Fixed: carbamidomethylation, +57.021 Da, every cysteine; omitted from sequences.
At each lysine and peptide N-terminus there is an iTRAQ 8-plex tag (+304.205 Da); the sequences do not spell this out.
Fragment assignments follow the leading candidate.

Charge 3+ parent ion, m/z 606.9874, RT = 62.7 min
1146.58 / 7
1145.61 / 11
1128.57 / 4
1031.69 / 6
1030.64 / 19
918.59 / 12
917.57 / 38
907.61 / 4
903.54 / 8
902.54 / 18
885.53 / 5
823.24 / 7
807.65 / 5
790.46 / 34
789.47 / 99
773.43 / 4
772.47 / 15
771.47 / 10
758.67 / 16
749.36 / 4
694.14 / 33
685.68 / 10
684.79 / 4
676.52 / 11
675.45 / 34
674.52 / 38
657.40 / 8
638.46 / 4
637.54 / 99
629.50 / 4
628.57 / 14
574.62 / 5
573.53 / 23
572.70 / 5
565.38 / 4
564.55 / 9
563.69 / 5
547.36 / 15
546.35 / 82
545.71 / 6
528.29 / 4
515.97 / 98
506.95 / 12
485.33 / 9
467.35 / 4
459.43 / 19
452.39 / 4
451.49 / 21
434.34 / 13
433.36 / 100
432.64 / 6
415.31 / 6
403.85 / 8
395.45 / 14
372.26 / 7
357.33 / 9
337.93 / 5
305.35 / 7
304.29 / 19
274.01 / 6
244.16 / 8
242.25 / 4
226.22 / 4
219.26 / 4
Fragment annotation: 304.29 [y2+ +ER], 546.35 [y4+ +LE], 675.45 [y5+ +E], 395.45 [y6++ +N], 902.54 [y7+ +L], 1145.61 [y9+ +DQ], 573.53 [y9++], 674.52 [b3+ +QIQ], 917.57 [b5+ +DQ], 459.43 [b5++], 758.67 [b10++], 823.24 [b11++ +E], 415.31 [y3-H2O+], 885.53 [y7-NH3+], 1128.57 [y9-NH3+], 433.36 [b1+ or y3+], 506.95 [b6-H2O++ or y8-H2O++], 515.97 [y8++ or b6++], 628.57 [b8-H2O++ or y10-H2O++], 637.54 [y10++ or b8++], 694.14 [b9++ or y11++], 771.47 [b4-H2O+ or y6-H2O+], 772.47 [b4-NH3+ or y6-NH3+], 789.47 [y6+ or b4+], 1030.64 [y8+ or b6+], 547.36 [y4+ M+1], 676.52 [y5+ M+1], 903.54 [y7+ M+1], 918.59 [b5+ M+1], 1146.58 [y9+ M+1]
Match: QIQDQLNELEER
Estimated confidence: 99%
Modified residues: only the fixed ones
Chemical formula: C69[13C]7H127N22[15N]O28
Precursor error: -1.2 ppm
Intensity explained: 78%
Bond coverage: 7 of 11
Residues the ladder does not order: Q1-Q3, D4-Q5, L9-E10

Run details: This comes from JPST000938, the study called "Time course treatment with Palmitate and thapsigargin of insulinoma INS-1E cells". Sample organism: Rattus rattus. The sample: material: INS-1E insulinoma cells; strain: INS-1E. The protein sample was treated with trypsin for digestion. Fragment spectra were generated by CID and measured on LTQ Orbitrap Velos. Expect fragment mass errors of up to 0.5 m/z.